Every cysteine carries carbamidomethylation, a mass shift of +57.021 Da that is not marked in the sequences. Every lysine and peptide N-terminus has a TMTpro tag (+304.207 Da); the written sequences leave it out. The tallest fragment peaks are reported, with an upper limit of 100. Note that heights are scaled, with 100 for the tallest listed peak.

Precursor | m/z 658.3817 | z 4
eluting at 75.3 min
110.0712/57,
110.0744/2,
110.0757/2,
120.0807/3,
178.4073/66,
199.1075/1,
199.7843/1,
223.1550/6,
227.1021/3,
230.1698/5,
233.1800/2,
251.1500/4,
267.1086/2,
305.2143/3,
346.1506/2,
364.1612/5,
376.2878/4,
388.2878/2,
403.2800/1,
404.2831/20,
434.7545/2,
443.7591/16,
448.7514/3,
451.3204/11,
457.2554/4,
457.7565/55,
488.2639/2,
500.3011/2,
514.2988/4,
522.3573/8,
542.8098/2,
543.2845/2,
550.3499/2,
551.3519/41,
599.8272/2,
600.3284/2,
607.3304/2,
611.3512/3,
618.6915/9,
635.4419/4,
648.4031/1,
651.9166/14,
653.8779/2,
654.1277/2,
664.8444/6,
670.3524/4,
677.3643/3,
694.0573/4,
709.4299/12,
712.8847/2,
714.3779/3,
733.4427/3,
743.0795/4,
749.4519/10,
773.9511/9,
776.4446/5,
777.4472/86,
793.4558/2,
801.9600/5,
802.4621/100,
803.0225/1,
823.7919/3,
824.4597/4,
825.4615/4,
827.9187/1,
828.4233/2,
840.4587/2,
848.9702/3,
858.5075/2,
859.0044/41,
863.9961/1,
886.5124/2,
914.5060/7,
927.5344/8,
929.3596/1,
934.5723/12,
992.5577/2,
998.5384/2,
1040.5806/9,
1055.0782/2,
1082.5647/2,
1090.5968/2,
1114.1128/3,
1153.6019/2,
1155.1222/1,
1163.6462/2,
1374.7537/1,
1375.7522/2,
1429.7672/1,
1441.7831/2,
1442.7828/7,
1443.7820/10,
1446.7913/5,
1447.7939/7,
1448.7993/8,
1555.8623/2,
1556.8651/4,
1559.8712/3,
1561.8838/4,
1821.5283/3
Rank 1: VFPEHIGEDVLRPAMLAK (99%)
Molecular formula: C108[13C]14H198N26[15N]4O31S
Calculated mass: 2629.4911 Da
Share of listed intensity explained: 72%
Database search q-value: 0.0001
Taxon: Homo sapiens
Assigned peaks: [(110.0712, "immonium H"), (120.0807, "immonium F"), (199.1075, "int PE-CO"), (223.1550, "int HI-CO"), (227.1021, "int PE"), (251.1500, "int HI"), (267.1086, "int EH"), (305.2143, "tag ion"), (346.1506, "int PEH-H2O"), (364.1612, "int PEH"), (376.2878, "a1"), (404.2831, "b1"), (448.7514, "b5-H2O++"), (451.3204, "y1"), (457.7565, "b5++"), (514.2988, "b6++"), (522.3573, "y2"), (542.8098, "b7++"), (551.3519, "b2"), (607.3304, "b8++"), (618.6915, "y14+++"), (635.4419, "y3"), (648.4031, "b3"), (651.9166, "y9++"), (653.8779, "p-H2O++++"), (654.1277, "p-NH3++++"), (664.8444, "b9++"), (694.0573, "y16+++"), (709.4299, "y10++"), (714.3779, "b10++"), (743.0795, "y17+++"), (749.4519, "y4-NH3"), (773.9511, "y11++"), (777.4472, "b4"), (793.4558, "y12-H2O++"), (802.4621, "y12++"), (840.4587, "b12-NH3++"), (848.9702, "b12++"), (859.0044, "y13++"), (886.5124, "a5"), (914.5060, "b5"), (927.5344, "y14++"), (934.5723, "y6"), (998.5384, "b15++"), (1040.5806, "y16++"), (1055.0782, "b16++"), (1090.5968, "b17++"), (1114.1128, "y17++")]

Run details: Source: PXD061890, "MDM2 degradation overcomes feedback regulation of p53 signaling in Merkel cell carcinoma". Species sampled: Homo sapiens. The protease here was trypsin. For these measurements the instrument was Orbitrap Fusion Lumos and fragmentation was done by HCD.